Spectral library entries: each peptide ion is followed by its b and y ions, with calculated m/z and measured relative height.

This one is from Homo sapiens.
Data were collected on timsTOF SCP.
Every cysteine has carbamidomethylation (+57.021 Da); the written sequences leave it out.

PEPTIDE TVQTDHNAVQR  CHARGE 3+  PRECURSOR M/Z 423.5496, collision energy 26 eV
(329.182 59) = b3
(402.246 81) = y3
(420.210 58) = y7 2+
(434.201 78) = b8 2+
(473.283 56) = y4
(534.763 85) = y9 2+
(584.297 55) = y10 2+
(587.326 49) = y5
(724.385 100) = y6
(839.412 9) = y7
(940.460 36) = y8

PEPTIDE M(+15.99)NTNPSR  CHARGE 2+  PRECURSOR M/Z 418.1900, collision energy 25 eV
(262.151 56) = y2
(359.204 100) = y3
(473.247 53) = y4
(574.294 41) = y5
(688.337 32) = y6

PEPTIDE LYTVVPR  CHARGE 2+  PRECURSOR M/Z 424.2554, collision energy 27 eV
(272.172 15) = y2
(371.240 12) = y3
(470.309 17) = y4
(571.356 100) = y5
(734.420 8) = y6

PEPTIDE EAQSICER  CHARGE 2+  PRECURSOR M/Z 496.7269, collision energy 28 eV
(304.162 79) = y2
(329.146 23) = b3
(464.192 66) = y3
(577.276 98) = y4
(664.308 100) = y5
(792.367 96) = y6
(863.404 34) = y7

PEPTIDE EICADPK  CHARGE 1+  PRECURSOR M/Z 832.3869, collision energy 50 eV
(244.166 34) = y2
(359.193 70) = y3
(403.165 36) = b3
(430.230 100) = y4
(474.202 22) = b4
(589.229 34) = b5
(590.260 52) = y5
(686.281 41) = b6
(703.344 41) = y6

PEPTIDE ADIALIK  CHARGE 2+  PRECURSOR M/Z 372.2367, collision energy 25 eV
(260.197 39) = y2
(300.155 49) = b3
(371.193 37) = b4
(373.281 63) = y3
(444.318 49) = y4
(484.277 22) = b5
(557.402 100) = y5
(672.429 44) = y6

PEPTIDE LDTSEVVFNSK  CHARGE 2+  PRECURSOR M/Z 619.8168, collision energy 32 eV
(229.118 48) = b2
(234.145 61) = y2
(330.166 18) = b3
(348.188 38) = y3
(417.198 41) = b4
(495.256 87) = y4
(546.241 49) = b5
(594.325 100) = y5
(645.309 40) = b6
(693.393 62) = y6
(744.377 27) = b7
(822.436 41) = y7
(891.446 30) = b8
(909.468 23) = y8
(1010.515 42) = y9
(1125.542 29) = y10

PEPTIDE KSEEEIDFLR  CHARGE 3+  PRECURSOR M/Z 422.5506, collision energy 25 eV
(288.203 46) = y2
(302.135 75) = b5 2+
(345.177 36) = b3
(435.271 30) = y3
(474.219 53) = b4
(550.298 100) = y4
(603.262 53) = b5
(663.382 29) = y5
(716.346 32) = b6
(831.373 28) = b7

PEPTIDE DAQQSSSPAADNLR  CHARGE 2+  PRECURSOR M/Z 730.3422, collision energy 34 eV
(315.130 73) = b3
(402.246 33) = y3
(443.188 57) = b4
(517.273 53) = y4
(530.221 100) = b5
(588.310 42) = y5
(617.253 39) = b6
(659.347 57) = y6
(704.285 36) = b7
(756.400 55) = y7
(843.432 70) = y8
(930.464 49) = y9
(1017.496 66) = y10
(1145.555 18) = y11
(1273.613 64) = y12

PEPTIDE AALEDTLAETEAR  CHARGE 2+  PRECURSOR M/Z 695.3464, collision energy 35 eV
(256.166 84) = b3
(385.208 74) = b4
(476.246 100) = y4
(500.235 89) = b5
(601.283 59) = b6
(605.289 98) = y5
(676.326 87) = y6
(714.367 38) = b7
(785.404 96) = b8
(789.410 84) = y7
(890.458 88) = y8
(1005.485 97) = y9
(1134.527 71) = y10